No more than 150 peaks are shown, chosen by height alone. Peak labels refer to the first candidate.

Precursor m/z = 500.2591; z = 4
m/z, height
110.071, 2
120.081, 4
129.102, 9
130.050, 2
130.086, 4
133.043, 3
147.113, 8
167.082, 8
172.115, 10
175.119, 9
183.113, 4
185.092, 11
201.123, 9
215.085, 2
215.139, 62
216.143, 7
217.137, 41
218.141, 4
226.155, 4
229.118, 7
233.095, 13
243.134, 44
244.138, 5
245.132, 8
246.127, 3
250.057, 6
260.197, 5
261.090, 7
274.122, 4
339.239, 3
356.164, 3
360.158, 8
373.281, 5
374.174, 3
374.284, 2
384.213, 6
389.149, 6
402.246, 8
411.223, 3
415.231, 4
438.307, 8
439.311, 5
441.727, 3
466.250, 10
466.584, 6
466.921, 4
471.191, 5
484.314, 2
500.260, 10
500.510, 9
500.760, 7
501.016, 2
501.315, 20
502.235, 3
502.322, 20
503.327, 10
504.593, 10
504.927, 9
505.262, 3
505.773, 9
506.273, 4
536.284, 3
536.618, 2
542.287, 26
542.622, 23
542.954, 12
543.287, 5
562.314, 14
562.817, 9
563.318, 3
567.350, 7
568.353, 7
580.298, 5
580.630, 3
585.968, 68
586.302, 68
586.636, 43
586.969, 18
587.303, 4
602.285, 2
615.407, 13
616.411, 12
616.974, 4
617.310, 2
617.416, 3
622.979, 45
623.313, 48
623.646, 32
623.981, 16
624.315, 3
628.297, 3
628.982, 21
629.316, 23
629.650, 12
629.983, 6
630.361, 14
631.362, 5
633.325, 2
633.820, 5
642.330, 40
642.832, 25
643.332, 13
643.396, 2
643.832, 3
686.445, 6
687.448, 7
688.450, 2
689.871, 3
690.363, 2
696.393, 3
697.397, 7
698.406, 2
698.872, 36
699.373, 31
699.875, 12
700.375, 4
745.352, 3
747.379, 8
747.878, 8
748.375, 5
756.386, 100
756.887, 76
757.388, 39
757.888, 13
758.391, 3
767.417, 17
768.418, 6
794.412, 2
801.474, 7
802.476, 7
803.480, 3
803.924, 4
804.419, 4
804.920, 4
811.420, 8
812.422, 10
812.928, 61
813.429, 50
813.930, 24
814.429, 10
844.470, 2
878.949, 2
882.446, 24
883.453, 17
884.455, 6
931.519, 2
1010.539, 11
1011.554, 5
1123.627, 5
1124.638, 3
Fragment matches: 110.071 is Imm-H | 133.043 is Imm-C(cam) | 175.119 is y1 | 201.123 is internal-LD-CO | 215.139 is a2 | 216.143 is a2 isotope | 217.137 is internal-ML-CO | 218.141 is internal-ML-CO isotope | 229.118 is internal-LD | 233.095 is internal-EM-CO | 243.134 is b2 | 244.138 is b2 isotope | 245.132 is internal-ML | 246.127 is internal-LC(cam)-CO | 261.090 is internal-EM | 274.122 is internal-LC(cam) | 356.164 is b3-H2O | 360.158 is internal-MLD | 374.174 is b3 | 384.213 is y6^2 | 389.149 is internal-DLC(cam) | 402.246 is y3 | 441.727 is y7^2 | 466.250 is y11^3 | 466.584 is y11^3 isotope | 466.921 is y11^3 2nd isotope | 500.260 is parent^4 | 500.510 is parent^4 isotope | 500.760 is parent^4 2nd isotope | 502.235 is internal-LDLC(cam) | 504.593 is y12^3 | 504.927 is y12^3 isotope | 505.262 is y12^3 2nd isotope | 505.773 is y8^2 | 506.273 is y8^2 isotope | 542.287 is y13^3 | 542.622 is y13^3 isotope | 542.954 is y13^3 2nd isotope | 543.287 is y13^3 3rd isotope | 562.314 is y9^2 | 562.817 is y9^2 isotope | 563.318 is y9^2 2nd isotope | 585.968 is y14^3 | 586.302 is y14^3 isotope | 586.636 is y14^3 2nd isotope | 586.969 is y14^3 3rd isotope | 602.285 is b5 | 628.982 is y15^3 | 629.316 is y15^3 isotope | 629.650 is y15^3 2nd isotope | 629.983 is y15^3 3rd isotope | 630.361 is y5 | 631.362 is y5 isotope | 633.325 is y10-H2O^2 | 633.820 is y10-NH3^2 | 642.330 is y10^2 | 642.832 is y10^2 isotope | 643.332 is y10^2 2nd isotope | 643.832 is y10^2 3rd isotope | 689.871 is y11-H2O^2 | 690.363 is y11-NH3^2 | 698.872 is y11^2 | 699.373 is y11^2 isotope | 699.875 is y11^2 2nd isotope | 700.375 is y11^2 3rd isotope | 747.379 is y12-H2O^2 | 747.878 is y12-NH3^2 | 748.375 is y12-NH3^2 isotope | 756.386 is y12^2 | 756.887 is y12^2 isotope | 757.388 is y12^2 2nd isotope | 757.888 is y12^2 3rd isotope | 767.417 is y6 | 768.418 is y6 isotope | 803.924 is y13-H2O^2 | 804.419 is y13-H2O^2 isotope | 804.920 is y13-H2O^2 2nd isotope | 812.928 is y13^2 | 813.429 is y13^2 isotope | 813.930 is y13^2 2nd isotope | 814.429 is y13^2 3rd isotope | 882.446 is y7 | 883.453 is y7 isotope | 884.455 is y7 2nd isotope | 1010.539 is y8 | 1123.627 is y9 | 1124.638 is y9 isotope
Call: IEMLDLC(cam)LKDHEVNIR
P(correct): 99%
Formula: C85H144N24O27S2; Calculated monoisotopic mass: 1997.0074 Da; Precursor error: -0.1 ppm; Bond coverage: 13 of 15; From protein: Condensin complex subunit capg-1 (capg-1, G5EFJ4); Position in protein: 341-356; Species: Caenorhabditis elegans; Precursor neutral mass: 1997.007 Da; Stretches of unproven order: E12-V13, N14-I15

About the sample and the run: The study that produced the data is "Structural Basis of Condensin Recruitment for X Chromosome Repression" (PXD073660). The origin of the sample is Caenorhabditis elegans. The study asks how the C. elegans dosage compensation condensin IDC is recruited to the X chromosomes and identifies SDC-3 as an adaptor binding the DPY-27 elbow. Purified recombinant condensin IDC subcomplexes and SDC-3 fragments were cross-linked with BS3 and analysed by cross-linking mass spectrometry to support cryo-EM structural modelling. Recorded for this sample: treatment: BS3 cross-linking; dose: 0.5 mM BS3; extract: in-gel trypsin digest of cross-linked bands. Peptides were produced with trypsin as the protease. Data acquired on Orbitrap Ascend.